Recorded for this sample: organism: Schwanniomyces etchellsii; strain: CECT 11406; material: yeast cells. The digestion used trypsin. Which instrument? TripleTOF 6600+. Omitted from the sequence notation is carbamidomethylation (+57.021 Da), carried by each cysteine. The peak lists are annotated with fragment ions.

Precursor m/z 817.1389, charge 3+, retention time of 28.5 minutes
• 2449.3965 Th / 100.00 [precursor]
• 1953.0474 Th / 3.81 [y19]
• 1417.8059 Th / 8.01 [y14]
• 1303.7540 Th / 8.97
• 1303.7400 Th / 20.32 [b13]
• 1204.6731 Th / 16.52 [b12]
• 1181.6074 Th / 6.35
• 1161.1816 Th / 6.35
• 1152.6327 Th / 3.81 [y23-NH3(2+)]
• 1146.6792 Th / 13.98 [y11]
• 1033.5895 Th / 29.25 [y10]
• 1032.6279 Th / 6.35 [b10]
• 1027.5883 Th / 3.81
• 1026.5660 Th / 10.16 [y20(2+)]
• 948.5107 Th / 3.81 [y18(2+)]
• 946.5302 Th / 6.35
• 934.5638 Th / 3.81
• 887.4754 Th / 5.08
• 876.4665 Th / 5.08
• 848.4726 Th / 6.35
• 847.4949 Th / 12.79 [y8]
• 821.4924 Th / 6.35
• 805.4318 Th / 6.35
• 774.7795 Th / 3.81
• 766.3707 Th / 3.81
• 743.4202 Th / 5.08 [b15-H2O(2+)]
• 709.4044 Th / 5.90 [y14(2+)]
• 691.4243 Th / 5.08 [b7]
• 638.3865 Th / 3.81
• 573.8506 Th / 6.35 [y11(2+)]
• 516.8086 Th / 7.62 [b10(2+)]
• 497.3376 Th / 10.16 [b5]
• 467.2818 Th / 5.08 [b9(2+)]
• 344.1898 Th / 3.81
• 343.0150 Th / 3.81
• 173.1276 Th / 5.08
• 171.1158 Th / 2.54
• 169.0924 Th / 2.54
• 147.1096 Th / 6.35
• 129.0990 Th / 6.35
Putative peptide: KGLVVGHEIVGDVISVGDKVTSIK
Est. probability: 90%
Modified residues: none | Elemental formula: C109H189N29O34 | Precursor error: -0.1 ppm | Bonds covered: 10 of 23 | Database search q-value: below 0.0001